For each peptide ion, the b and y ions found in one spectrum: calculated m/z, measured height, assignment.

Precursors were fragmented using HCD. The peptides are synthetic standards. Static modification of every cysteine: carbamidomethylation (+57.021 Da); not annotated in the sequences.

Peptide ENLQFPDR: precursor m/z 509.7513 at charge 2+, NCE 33
175.119	51	y1
244.093	33	b2
290.146	6	y2
331.666	1	y5(2+)
357.177	7	b3
387.199	88	y3
388.208	11	y6(2+)
534.267	100	y4
662.326	56	y5
729.357	1	b6
775.410	36	y6
889.453	4	y7

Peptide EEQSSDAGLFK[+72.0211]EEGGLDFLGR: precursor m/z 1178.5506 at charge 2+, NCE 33
175.119	73	y1
232.140	31	y2
259.092	11	b2
474.183	12	b4
492.293	64	y4
607.320	18	y5
777.425	21	y7
834.447	58	y8
963.489	55	y9
1092.532	65	y10
1292.648	93	y11
1439.717	100	y12
1552.801	32	y13
1609.822	71	y14
1680.859	20	y15
1795.886	20	y16

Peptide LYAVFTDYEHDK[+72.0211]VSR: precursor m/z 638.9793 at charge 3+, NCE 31
175.119	26	y1
262.151	22	y2
277.155	100	b2
348.192	73	b3
361.219	12	y3
407.214	28	y6(2+)
447.260	10	b4
471.736	2	y7(2+)
553.267	22	y8(2+)
561.336	22	y4
610.781	31	y9(2+)
661.305	48	y10(2+)
676.362	33	y5
734.839	71	y11(2+)
784.373	54	y12(2+)
810.403	1	b7
813.421	35	y6
819.892	80	y13(2+)
870.909	2	b14(2+)
901.423	9	y14(2+)
942.464	27	y7
1105.527	24	y8
1220.554	26	y9
1239.568	2	b10
1321.602	29	y10
1468.670	11	y11

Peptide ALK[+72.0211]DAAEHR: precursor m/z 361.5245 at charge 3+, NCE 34
156.593	6	y2(2+)
175.119	100	y1
185.128	7	b2
256.632	5	y4(2+)
292.151	8	y5(2+)
312.178	72	y2
385.245	4	b3
441.220	30	y3
449.723	9	y7(2+)
512.258	27	y4
583.295	50	y5
698.322	67	y6
898.438	7	y7

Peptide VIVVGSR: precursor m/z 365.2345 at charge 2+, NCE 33
175.119	16	y1
209.624	1	y4(2+)
213.160	29	b2
262.151	2	y2
312.228	2	b3
319.172	22	y3
418.241	41	y4
517.309	100	y5
630.393	13	y6